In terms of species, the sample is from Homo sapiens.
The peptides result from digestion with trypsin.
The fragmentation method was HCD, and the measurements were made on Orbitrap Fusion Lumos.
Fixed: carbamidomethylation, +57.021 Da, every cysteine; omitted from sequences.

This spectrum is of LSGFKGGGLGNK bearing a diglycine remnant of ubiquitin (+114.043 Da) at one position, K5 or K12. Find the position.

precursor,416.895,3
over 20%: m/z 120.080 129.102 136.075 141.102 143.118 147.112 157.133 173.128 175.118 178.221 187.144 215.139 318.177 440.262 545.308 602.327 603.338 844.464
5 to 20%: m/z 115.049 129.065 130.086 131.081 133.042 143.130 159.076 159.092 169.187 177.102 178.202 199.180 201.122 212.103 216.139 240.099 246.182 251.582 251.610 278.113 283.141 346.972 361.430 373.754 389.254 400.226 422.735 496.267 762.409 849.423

Ion(s) y1 at 147.112 and y3 at 318.177: match for K5, no match for K12. Answer: K5 (LSGFK(gg)GGGLGNK).

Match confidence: firm
Ions assigned: 120.08 F immonium, 129.10 y1-H2O, 130.09 y1-NH3, 131.08 y2²⁺, 147.11 y1, 173.13 a2, 201.12 b2, 318.18 y3, 422.74 y8²⁺, 496.27 y9²⁺, 545.31 y6, 602.33 y7, 844.46 y8